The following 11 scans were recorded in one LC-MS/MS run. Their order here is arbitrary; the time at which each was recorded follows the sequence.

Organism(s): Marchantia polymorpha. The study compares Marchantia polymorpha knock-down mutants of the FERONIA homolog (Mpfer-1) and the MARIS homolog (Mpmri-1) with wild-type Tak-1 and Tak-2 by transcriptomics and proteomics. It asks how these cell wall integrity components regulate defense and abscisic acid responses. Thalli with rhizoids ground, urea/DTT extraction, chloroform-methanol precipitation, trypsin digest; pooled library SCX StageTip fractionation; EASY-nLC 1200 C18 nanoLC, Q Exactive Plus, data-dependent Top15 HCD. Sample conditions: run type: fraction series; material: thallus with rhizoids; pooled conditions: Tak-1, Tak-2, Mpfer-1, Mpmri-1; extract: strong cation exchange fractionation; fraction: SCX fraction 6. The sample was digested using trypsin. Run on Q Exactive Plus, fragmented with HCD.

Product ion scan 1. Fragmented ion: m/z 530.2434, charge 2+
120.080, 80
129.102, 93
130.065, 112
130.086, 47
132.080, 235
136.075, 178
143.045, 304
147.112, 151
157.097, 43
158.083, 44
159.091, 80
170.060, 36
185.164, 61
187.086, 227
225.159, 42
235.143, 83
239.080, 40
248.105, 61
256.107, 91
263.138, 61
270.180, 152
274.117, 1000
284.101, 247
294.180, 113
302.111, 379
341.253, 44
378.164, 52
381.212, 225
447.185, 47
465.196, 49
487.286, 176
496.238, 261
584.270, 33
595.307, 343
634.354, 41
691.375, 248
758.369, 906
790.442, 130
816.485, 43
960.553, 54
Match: DWYVDSFK [99%]
Ion assignments:
| m/z | ion |
|---|---|
| 147.112 | y1 |
| 294.180 | y2 |
| 381.212 | y3 |
| 496.238 | y4 |
| 595.307 | y5 |
| 758.369 | y6 |
| 302.111 | b2 |
| 129.102 | y1-H2O |
| 130.086 | y1-NH3 |
| 284.101 | b2-H2O |
| 274.117 | a2 |
| 235.143 | int YV-CO |
| 263.138 | int YV |
| 378.164 | int YVD |
| 465.196 | int YVDS |
| 120.080 | F immonium |
| 136.075 | Y immonium |
| 159.091 | W immonium |
RT (min): 77.6

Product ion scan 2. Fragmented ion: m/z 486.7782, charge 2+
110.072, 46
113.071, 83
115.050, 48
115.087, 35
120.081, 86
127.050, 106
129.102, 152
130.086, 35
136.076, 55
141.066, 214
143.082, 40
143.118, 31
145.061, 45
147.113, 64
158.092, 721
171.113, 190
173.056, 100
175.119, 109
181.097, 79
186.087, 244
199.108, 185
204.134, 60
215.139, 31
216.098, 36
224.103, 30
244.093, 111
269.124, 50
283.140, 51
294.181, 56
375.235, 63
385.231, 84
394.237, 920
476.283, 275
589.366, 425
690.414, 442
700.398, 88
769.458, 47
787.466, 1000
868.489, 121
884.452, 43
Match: NAPTLTSIR [99%]
Ion assignments:
| m/z | ion |
|---|---|
| 175.119 | y1 |
| 375.235 | y3 |
| 476.283 | y4 |
| 589.366 | y5 |
| 690.414 | y6 |
| 787.466 | y7 |
| 394.237 | y7++ |
| 186.087 | b2 |
| 283.140 | b3 |
| 769.458 | y7-H2O |
| 385.231 | y7-H2O++ |
| 158.092 | a2 |
| 171.113 | int PT-CO |
| 181.097 | int PT-H2O |
| 199.108 | int PT |
| 215.139 | int TL |
RT (min): 45.4

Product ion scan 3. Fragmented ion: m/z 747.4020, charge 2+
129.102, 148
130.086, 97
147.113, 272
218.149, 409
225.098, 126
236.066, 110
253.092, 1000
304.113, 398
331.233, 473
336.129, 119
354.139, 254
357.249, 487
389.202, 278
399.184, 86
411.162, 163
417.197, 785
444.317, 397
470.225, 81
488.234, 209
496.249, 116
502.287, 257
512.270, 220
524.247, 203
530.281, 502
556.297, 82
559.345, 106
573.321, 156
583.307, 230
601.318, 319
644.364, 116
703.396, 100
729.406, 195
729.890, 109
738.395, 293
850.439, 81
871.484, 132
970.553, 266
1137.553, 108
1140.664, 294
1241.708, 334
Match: DHTGIVQVATDPIK [99%]
Ion assignments:
| m/z | ion |
|---|---|
| 147.113 | y1 |
| 357.249 | y3 |
| 573.321 | y5 |
| 644.364 | y6 |
| 871.484 | y8 |
| 970.553 | y9 |
| 1140.664 | y11 |
| 1241.708 | y12 |
| 253.092 | b2 |
| 354.139 | b3 |
| 411.162 | b4 |
| 524.247 | b5 |
| 850.439 | b8 |
| 1137.553 | b11 |
| 129.102 | y1-H2O |
| 130.086 | y1-NH3 |
| 556.297 | y5-NH3 |
| 336.129 | b3-H2O |
| 225.098 | a2 |
| 496.249 | a5 |
| 738.395 | prec-H2O++ |
RT (min): 63.5

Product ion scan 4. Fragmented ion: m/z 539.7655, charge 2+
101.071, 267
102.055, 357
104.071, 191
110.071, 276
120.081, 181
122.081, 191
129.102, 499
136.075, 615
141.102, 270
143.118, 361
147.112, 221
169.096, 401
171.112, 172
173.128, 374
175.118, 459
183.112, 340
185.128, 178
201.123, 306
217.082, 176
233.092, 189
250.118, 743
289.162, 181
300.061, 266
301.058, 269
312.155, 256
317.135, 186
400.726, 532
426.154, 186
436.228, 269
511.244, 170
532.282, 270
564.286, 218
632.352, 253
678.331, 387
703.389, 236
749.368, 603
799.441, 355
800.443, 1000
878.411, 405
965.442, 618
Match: LSEANQFNR [99%]
Ion assignments:
| m/z | ion |
|---|---|
| 175.118 | y1 |
| 289.162 | y2 |
| 436.228 | y3 |
| 564.286 | y4 |
| 678.331 | y5 |
| 749.368 | y6 |
| 878.411 | y7 |
| 965.442 | y8 |
| 201.123 | b2 |
| 183.112 | b2-H2O |
| 312.155 | b3-H2O |
| 173.128 | a2 |
| 101.071 | Q immonium |
| 102.055 | E immonium |
| 120.081 | F immonium |
RT (min): 30.9

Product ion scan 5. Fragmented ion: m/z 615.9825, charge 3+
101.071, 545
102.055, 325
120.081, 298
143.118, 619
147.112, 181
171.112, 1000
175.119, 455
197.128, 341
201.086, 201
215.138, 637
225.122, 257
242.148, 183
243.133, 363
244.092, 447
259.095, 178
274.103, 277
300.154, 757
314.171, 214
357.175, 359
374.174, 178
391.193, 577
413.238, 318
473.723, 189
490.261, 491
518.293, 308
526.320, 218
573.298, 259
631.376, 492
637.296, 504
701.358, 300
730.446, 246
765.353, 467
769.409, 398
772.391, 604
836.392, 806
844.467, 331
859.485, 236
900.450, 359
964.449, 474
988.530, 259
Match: VAEILDQLQAQM[+15.9949]VSER [99%]
Ion assignments:
| m/z | ion |
|---|---|
| 175.119 | y1 |
| 391.193 | y3 |
| 490.261 | y4 |
| 637.296 | y5 |
| 765.353 | y6 |
| 836.392 | y7 |
| 964.449 | y8 |
| 171.112 | b2 |
| 300.154 | b3 |
| 413.238 | b4 |
| 526.320 | b5 |
| 769.409 | b7 |
| 573.298 | y5-CH4SO |
| 701.358 | y6-CH4SO |
| 772.391 | y7-CH4SO |
| 900.450 | y8-CH4SO |
| 473.723 | y8-H2O++ |
| 143.118 | a2 |
| 201.086 | int AE |
| 215.138 | int EI-CO |
| 225.122 | int EI-H2O |
| 242.148 | int QL |
| 243.133 | int EI |
| 244.092 | int DQ |
| 314.171 | int AEI |
| 357.175 | int LDQ |
| 101.071 | Q immonium |
| 102.055 | E immonium |
RT (min): 78.6

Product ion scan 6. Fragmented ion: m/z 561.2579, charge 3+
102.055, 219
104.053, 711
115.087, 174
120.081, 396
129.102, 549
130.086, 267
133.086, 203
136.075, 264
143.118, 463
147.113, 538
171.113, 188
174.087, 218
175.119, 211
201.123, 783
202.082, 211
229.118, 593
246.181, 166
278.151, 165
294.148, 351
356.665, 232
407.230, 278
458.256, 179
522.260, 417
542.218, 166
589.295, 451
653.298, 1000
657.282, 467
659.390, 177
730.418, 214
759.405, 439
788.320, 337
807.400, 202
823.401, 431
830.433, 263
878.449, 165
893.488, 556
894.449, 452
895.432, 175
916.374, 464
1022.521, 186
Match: NSDKDPMAGIMDLM[+15.9949]K [99%]
Ion assignments:
| m/z | ion |
|---|---|
| 147.113 | y1 |
| 294.148 | y2 |
| 407.230 | y3 |
| 522.260 | y4 |
| 653.298 | y5 |
| 823.401 | y7 |
| 894.449 | y8 |
| 202.082 | b2 |
| 657.282 | b6 |
| 788.320 | b7 |
| 916.374 | b9 |
| 129.102 | y1-H2O |
| 130.086 | y1-NH3 |
| 759.405 | y7-CH4SO |
| 542.218 | b5-H2O |
| 174.087 | a2 |
| 143.118 | int GI-CO |
| 171.113 | int GI |
| 201.123 | int DL-CO |
| 229.118 | int DL |
| 104.053 | M immonium |
RT (min): 75.2

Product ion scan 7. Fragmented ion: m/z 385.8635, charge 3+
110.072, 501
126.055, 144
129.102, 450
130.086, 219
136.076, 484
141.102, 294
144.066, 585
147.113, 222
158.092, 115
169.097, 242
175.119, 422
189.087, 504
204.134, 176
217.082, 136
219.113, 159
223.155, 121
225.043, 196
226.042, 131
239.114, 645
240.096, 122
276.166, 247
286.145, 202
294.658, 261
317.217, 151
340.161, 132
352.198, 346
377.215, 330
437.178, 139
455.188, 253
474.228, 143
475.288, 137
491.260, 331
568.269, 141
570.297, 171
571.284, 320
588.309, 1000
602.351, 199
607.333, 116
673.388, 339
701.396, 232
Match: DTTHIPNTTR [99%]
Ion assignments:
| m/z | ion |
|---|---|
| 175.119 | y1 |
| 276.166 | y2 |
| 377.215 | y3 |
| 491.260 | y4 |
| 588.309 | y5 |
| 294.658 | y5++ |
| 701.396 | y6 |
| 217.082 | b2 |
| 455.188 | b4 |
| 568.269 | b5 |
| 158.092 | y1-NH3 |
| 474.228 | y4-NH3 |
| 570.297 | y5-H2O |
| 571.284 | y5-NH3 |
| 286.145 | y5-NH3++ |
| 437.178 | b4-H2O |
| 189.087 | a2 |
| 239.114 | int TH |
| 340.161 | int TTH |
| 352.198 | int THI |
| 110.072 | H immonium |
RT (min): 22.7

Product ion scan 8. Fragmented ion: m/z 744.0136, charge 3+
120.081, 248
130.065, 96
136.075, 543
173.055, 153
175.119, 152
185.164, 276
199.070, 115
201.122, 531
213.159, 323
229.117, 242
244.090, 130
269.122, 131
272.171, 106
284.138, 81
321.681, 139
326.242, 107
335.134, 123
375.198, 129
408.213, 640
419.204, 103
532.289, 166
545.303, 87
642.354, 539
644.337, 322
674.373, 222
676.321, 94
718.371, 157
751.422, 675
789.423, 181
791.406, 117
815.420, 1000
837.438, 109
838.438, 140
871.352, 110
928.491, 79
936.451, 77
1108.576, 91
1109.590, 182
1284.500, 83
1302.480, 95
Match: DGAEGPTGWQSSELPWLM[+15.9949]PR [99%]
Ion assignments:
| m/z | ion |
|---|---|
| 175.119 | y1 |
| 272.171 | y2 |
| 419.204 | y3 |
| 532.289 | y4 |
| 718.371 | y5 |
| 815.420 | y6 |
| 408.213 | y6++ |
| 928.491 | y7 |
| 173.055 | b2 |
| 244.090 | b3 |
| 871.352 | b9 |
| 751.422 | y6-CH4SO |
| 1284.500 | b13-H2O |
RT (min): 90.3

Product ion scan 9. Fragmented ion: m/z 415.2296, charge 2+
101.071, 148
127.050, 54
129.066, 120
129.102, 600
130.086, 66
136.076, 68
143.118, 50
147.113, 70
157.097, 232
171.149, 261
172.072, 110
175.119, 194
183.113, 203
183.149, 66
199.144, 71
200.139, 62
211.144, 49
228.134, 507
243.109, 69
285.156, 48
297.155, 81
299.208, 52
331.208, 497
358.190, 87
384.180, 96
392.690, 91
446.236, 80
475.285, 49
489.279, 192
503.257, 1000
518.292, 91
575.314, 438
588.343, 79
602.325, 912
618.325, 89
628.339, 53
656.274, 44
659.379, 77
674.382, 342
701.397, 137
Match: GAVVGDGVR [99%]
Ion assignments:
| m/z | ion |
|---|---|
| 175.119 | y1 |
| 331.208 | y3 |
| 446.236 | y4 |
| 503.257 | y5 |
| 602.325 | y6 |
| 701.397 | y7 |
| 129.066 | b2 |
| 228.134 | b3 |
| 101.071 | a2 |
| 200.139 | a3 |
| 129.102 | int VG-CO |
| 157.097 | int VG |
| 171.149 | int VV-CO |
| 199.144 | int VV |
RT (min): 21.2

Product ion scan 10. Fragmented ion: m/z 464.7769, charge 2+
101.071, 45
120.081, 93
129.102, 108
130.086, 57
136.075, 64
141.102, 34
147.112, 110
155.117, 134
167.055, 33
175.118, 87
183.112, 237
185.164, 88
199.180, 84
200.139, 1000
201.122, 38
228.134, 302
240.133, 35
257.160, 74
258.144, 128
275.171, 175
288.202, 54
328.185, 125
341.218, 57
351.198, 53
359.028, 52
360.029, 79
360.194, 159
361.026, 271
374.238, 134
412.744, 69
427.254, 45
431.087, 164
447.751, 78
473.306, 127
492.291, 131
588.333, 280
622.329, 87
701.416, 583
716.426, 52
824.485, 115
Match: NLLDVVQK [99%]
Ion assignments:
| m/z | ion |
|---|---|
| 147.112 | y1 |
| 275.171 | y2 |
| 374.238 | y3 |
| 473.306 | y4 |
| 588.333 | y5 |
| 701.416 | y6 |
| 228.134 | b2 |
| 341.218 | b3 |
| 129.102 | y1-H2O |
| 130.086 | y1-NH3 |
| 257.160 | y2-H2O |
| 258.144 | y2-NH3 |
| 200.139 | a2 |
| 328.185 | int LDV |
| 427.254 | int LDVV |
| 101.071 | Q immonium |
RT (min): 65.7

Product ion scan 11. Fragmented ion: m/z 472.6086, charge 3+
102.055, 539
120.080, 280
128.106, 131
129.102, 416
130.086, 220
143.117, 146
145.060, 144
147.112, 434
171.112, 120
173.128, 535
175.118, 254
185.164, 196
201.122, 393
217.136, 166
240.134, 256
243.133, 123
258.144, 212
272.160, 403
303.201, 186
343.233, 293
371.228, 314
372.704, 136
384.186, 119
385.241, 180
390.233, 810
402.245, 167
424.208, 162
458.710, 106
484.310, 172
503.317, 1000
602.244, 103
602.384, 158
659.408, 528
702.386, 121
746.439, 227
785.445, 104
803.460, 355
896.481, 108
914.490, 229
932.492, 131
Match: VTGLIEGSGVISGVK [99%]
Ion assignments:
| m/z | ion |
|---|---|
| 147.112 | y1 |
| 303.201 | y3 |
| 390.233 | y4 |
| 503.317 | y5 |
| 602.384 | y6 |
| 659.408 | y7 |
| 746.439 | y8 |
| 803.460 | y9 |
| 932.492 | y10 |
| 201.122 | b2 |
| 258.144 | b3 |
| 371.228 | b4 |
| 484.310 | b5 |
| 129.102 | y1-H2O |
| 130.086 | y1-NH3 |
| 785.445 | y9-H2O |
| 914.490 | y10-H2O |
| 240.134 | b3-H2O |
| 173.128 | a2 |
| 343.233 | a4 |
| 143.117 | int GL-CO |
| 145.060 | int GS |
| 171.112 | int GL |
| 243.133 | int IE |
| 272.160 | int TGL |
| 385.241 | int TGLI |
| 102.055 | E immonium |
RT (min): 74.5